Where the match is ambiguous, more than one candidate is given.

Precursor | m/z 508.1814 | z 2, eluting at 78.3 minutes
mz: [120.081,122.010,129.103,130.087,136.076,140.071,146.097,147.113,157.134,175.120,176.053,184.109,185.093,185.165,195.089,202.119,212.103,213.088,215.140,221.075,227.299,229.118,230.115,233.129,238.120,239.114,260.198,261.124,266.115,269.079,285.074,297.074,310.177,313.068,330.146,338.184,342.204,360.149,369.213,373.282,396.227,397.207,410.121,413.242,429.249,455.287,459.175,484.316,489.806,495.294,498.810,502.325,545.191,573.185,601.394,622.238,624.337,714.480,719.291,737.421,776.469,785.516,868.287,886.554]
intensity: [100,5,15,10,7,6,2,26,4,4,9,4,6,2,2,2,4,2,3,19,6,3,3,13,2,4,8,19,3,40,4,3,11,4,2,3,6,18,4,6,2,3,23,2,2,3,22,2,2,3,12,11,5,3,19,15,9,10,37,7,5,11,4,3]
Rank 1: FC(mmts)PYC(mmts)YK
Reliability: 99%
PTMs: methylthio (MMTS) blocking on C2 and methylthio (MMTS) blocking on C5
Elemental formula: C46H62N8O10S4
Theoretical neutral mass: 1014.3472 Da
Precursor error: +1.1 ppm
Intensity explained: 62%
Bonds covered: 6 of 6
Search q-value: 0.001
Protein: Large ribosomal subunit protein bL33c (rpl33, P56796)
Precursor neutral mass: 1014.348 Da
Peaks accounted for: y_1 +K 147.113 | y_2 +Y 310.177 | y_3 +C(mmts) 459.175 | y_4 +Y 622.238 | y_5 +P 719.291 | y_5 2+ 360.149 | y_6 +C(mmts) 868.287 | b_2 +FC(mmts) 297.074 | y_1-H2O 129.103 | y_1-NH3 130.087 | a_2 269.079 | internal PY-CO 233.129 | internal PY 261.124 | internal YC(mmts)-CO 285.074 | internal YC(mmts) 313.068 | internal C(mmts)PY 410.121 | internal PYC(mmts)Y 573.185 | immonium F 120.081 | immonium Y 136.076

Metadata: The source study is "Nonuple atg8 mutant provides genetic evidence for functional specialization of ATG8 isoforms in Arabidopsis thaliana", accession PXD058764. This sample is of Arabidopsis thaliana origin. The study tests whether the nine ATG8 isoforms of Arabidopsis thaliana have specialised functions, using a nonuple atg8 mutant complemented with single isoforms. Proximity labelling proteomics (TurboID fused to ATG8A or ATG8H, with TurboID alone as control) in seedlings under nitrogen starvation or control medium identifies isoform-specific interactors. Digestion of the proteins employed trypsin. Instrument: Orbitrap Exploris 480, HCD.